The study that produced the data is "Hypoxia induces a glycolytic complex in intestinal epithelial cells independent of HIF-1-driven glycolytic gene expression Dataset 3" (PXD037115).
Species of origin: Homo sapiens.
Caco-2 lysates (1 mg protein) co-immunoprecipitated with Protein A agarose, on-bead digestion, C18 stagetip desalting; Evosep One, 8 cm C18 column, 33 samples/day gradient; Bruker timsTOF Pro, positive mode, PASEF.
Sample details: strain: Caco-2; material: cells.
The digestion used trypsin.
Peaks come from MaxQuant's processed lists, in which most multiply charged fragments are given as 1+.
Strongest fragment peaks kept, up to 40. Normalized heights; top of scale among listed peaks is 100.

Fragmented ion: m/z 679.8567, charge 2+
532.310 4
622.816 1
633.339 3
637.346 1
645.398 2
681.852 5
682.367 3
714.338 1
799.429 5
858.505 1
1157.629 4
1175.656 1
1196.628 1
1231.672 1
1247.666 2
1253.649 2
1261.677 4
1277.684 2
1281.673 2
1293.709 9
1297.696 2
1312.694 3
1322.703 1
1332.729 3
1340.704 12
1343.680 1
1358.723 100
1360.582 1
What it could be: {"QKLDNDLKQEK": "about even"}
Fragment ions: y4 532.310, y5 645.398, b6 714.338, precursor 1358.723